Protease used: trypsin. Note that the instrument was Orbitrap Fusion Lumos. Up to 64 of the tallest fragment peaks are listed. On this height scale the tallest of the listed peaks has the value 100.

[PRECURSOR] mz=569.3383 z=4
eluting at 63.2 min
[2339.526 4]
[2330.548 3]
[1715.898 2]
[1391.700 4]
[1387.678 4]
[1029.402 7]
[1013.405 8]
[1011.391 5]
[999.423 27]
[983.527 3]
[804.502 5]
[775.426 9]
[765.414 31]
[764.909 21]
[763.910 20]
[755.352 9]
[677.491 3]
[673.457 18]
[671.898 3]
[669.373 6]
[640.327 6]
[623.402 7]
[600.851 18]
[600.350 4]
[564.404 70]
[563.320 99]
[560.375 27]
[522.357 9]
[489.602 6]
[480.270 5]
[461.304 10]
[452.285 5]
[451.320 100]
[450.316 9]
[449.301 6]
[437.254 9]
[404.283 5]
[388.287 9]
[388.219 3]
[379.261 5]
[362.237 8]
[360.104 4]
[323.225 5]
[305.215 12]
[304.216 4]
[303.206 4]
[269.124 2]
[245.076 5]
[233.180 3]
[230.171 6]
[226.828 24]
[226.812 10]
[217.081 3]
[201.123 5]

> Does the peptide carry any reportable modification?
Yes - a TMTpro tag on the N-terminus, a TMTpro tag on K8 and a TMTpro tag on K13.

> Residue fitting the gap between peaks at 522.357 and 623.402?
That is a gap of 101.045, so it matches threonine (T) (residue mass 101.048).

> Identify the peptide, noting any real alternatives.
* (+304.21)-VGVIMQDK(+304.21)GDTAK(+304.21) | 99%

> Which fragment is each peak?
y1 (451.320); y2 (522.357); y3 (623.402); y7++ (671.898); b1 (404.283); b2 (461.304); b3 (560.375); b4 (673.457); b5 (804.502); tag ion (305.215)

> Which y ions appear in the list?
y1, y2, y3 and y7.

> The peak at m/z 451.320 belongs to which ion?
Peak m/z 451.320 -> y1: the last residue (K), charge 1+.